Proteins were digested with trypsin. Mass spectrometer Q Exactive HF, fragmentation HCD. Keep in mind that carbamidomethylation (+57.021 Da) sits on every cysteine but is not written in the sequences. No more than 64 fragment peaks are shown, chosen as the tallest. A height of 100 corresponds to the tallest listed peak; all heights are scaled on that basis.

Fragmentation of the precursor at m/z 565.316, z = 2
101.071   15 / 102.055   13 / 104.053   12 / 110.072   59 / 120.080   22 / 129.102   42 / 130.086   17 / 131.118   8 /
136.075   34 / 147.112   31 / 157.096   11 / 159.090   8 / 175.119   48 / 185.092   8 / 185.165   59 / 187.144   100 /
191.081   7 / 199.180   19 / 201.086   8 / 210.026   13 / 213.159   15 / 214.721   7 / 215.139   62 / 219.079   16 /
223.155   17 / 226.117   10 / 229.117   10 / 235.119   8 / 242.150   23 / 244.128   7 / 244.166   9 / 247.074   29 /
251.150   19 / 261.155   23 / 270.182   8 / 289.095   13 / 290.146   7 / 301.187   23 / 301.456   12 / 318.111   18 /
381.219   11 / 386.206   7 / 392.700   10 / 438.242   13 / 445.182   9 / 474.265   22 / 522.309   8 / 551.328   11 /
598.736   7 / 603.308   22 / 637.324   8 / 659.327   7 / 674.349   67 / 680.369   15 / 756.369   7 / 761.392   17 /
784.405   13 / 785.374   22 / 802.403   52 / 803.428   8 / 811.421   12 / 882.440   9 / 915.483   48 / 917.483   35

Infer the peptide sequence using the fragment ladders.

At charge 2+, a precursor m/z of 565.316 gives a neutral mass of 1128.617 Da.

y ladder, starting at 19.018 for water plus a proton, read from the C-terminus:
y1 175.119: +156.101 = R
y2 290.146: +115.027 = D
y4 474.265: +184.119 = a gap consistent with A + L/I
y5 603.308: +129.043 = E
y6 674.349: +71.041 = A
y7 802.403: +128.054 = Q
y8 915.483: +113.080 = L/I
Last y ion to MH+: 214.14 = a gap consistent with L/I + T

Putting the steps together: <214.14>LQAE<184.119>DR. This is not a full sequence. Mass does not tell L from I, so L stands for either.

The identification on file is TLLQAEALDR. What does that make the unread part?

TL weighs 214.132, for the gap of 214.14.
AL weighs 184.121, for the gap of 184.119.
Calculated mass 1128.614 Da; observed 1128.617 Da.

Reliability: 99%
Assigned peaks:
175.119 → y1+
290.146 → y2+
474.265 → y4+
603.308 → y5+
674.349 → y6+
802.403 → y7+
915.483 → y8+
215.139 → b2+
386.206 → y3-NH3+
784.405 → y7-H2O+
785.374 → y7-NH3+
392.700 → y7-H2O++
187.144 → a2+
101.071 → Imm-Q
102.055 → Imm-E